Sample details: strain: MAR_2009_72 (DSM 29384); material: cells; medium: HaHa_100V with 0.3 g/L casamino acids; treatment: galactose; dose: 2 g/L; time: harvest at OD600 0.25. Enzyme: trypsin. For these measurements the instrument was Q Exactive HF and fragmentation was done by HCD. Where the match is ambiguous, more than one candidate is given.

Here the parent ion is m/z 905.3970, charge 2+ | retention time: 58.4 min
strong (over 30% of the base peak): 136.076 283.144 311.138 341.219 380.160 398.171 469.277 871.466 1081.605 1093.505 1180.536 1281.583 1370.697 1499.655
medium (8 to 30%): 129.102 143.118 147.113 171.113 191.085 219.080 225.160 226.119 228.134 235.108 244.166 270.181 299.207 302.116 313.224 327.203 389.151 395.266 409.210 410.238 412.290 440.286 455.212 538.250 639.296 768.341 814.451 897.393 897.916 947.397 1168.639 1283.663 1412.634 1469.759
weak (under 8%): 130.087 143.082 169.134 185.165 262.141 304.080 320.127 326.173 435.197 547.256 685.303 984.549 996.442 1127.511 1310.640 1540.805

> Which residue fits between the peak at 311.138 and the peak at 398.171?
A gap of 87.033 fits serine (S), residue mass 87.032.

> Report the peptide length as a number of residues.
The peptide has 15 residues.

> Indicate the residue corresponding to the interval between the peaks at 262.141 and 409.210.
With a residue mass of 147.068, phenylalanine (F) matches the gap of 147.069.

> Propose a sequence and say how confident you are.
YFSMTSPVEETEFDK
Estimated probability: 99%

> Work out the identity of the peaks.
y9 at 1093.505, a2 at 283.144, immonium Y at 136.076, y10 at 1180.536, y13 at 1499.655, y11 at 1281.583, b3 at 398.171, b3-H2O at 380.160, b2 at 311.138, y1-H2O at 129.102, y5 at 639.296, y1 at 147.113, y6 at 768.341, y12 at 1412.634, SMT-H2O internal at 302.116, FS internal at 235.108, PVEE internal at 455.212, y3 at 409.210, y4 at 538.250, SM internal at 219.080, SM-CO internal at 191.085, PVEETE internal at 685.303, y1-NH3 at 130.087, y9++ at 547.256, SMT internal at 320.127, y2 at 262.141, PVE internal at 326.173
Probably mixed in: IGVAVSDSPIGPFTPQPK [z=2] - b2 at 171.113, y2 at 244.166, b3 at 270.181, b4 at 341.219, b5 at 440.286, y4 at 469.277, y7 at 814.451, y8 at 871.466, y9 at 984.549, y10 at 1081.605, y11 at 1168.639, y12 at 1283.663, y13 at 1370.697, y14 at 1469.759, y15 at 1540.805